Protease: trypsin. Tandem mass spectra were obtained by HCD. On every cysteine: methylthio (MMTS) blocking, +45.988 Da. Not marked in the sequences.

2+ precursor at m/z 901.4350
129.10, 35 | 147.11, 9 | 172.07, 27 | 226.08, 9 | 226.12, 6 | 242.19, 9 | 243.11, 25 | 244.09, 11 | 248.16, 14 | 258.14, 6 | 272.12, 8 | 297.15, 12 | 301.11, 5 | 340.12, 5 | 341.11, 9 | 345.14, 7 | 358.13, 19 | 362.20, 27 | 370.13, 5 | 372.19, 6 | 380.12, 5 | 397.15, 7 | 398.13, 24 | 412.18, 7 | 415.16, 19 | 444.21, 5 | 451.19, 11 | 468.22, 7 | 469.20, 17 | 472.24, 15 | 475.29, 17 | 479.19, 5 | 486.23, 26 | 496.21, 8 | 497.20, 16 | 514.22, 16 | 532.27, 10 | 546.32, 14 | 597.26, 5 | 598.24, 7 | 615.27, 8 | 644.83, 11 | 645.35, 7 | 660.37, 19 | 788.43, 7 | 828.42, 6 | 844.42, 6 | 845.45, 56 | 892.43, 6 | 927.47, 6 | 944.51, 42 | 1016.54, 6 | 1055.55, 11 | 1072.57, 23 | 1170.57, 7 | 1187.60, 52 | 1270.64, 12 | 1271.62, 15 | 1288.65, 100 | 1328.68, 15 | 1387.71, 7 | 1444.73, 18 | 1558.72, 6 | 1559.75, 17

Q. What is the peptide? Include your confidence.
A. NGADGVTN[Deamidated]QVGQNALNTK, probability 95%; alternatively NGADGVTNQ[Deamidated]VGQNALNTK, probability 5%
The fragments leave the site open.

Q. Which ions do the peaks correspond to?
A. y1 147.11 | y2 248.16 | y3 362.20 | y4 475.29 | y5 546.32 | y6 660.37 | y7 788.43 | y8 845.45 | y9 944.51 | y10 1072.57 | y11 1187.60 | y12 1288.65 | y12(2+) 644.83 | y13 1387.71 | y14 1444.73 | y15 1559.75 | y17(2+) 844.42 | b2 172.07 | b3 243.11 | b4 358.13 | b5 415.16 | b6 514.22 | b7 615.27 | y1-H2O 129.10 | y8-NH3 828.42 | y10-NH3 1055.55 | y11-NH3 1170.57 | y12-H2O 1270.64 | y12-NH3 1271.62 | b3-NH3 226.08 | b4-H2O 340.12 | b4-NH3 341.11 | b5-H2O 397.15 | b5-NH3 398.13 | b6-H2O 496.21 | b6-NH3 497.20 | b7-H2O 597.26 | b7-NH3 598.24 | a6 486.23 | parent-H2O(2+) 892.43 | int(N[Deamidated]Q) 244.09 | int(GVT) 258.14 | int(DGV) 272.12 | int(GADG) 301.11 | int(TN[Deamidated]Q) 345.14 | int(VTN[Deamidated]Q) 444.21